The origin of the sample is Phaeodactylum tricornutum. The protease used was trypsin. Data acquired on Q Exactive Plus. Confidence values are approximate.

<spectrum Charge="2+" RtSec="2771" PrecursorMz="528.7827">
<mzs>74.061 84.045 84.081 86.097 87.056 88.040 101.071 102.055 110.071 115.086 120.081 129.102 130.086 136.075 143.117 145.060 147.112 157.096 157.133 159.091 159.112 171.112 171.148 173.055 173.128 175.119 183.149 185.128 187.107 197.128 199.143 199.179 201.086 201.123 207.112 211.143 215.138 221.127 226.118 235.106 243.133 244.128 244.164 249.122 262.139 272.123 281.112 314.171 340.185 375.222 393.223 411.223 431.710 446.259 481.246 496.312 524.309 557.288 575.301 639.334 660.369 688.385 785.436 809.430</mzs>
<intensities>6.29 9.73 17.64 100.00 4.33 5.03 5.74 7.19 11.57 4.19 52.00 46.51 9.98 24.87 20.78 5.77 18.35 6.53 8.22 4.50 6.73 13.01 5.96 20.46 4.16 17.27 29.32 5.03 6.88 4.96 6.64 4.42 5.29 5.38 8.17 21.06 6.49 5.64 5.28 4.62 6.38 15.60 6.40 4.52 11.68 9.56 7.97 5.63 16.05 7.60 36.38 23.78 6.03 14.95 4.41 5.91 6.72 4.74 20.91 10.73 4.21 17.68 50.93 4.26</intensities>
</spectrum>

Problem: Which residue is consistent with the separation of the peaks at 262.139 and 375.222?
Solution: They sit 113.083 apart, and that matches leucine or isoleucine (L/I) (residue mass 113.084).

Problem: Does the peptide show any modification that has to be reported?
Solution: Modifications to report: none.

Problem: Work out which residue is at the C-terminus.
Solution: K = lysine.

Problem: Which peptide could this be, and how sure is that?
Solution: DGVPLEALDK 0.99

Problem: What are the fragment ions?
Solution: {"147.11": "y1", "262.14": "y2", "375.22": "y3", "446.26": "y4", "575.30": "y5", "688.39": "y6", "785.44": "y7", "393.22": "y7^2", "173.06": "b2", "272.12": "b3", "129.10": "y1-H2O", "130.09": "y1-NH3", "557.29": "y5-H2O", "88.04": "a1", "145.06": "a2", "244.13": "a3", "157.10": "internal GV", "157.13": "internal AL-CO", "183.15": "internal PL-CO", "185.13": "internal AL", "197.13": "internal VP", "201.09": "internal EA", "211.14": "internal PL", "215.14": "internal LE-CO", "243.13": "internal LE", "314.17": "internal LEA", "340.19": "internal PLE", "411.22": "internal PLEA", "524.31": "internal PLEAL", "639.33": "internal PLEALD", "84.05": "E-H2O immonium", "84.08": "K-NH3 immonium", "86.10": "L/I immonium", "102.06": "E immonium"}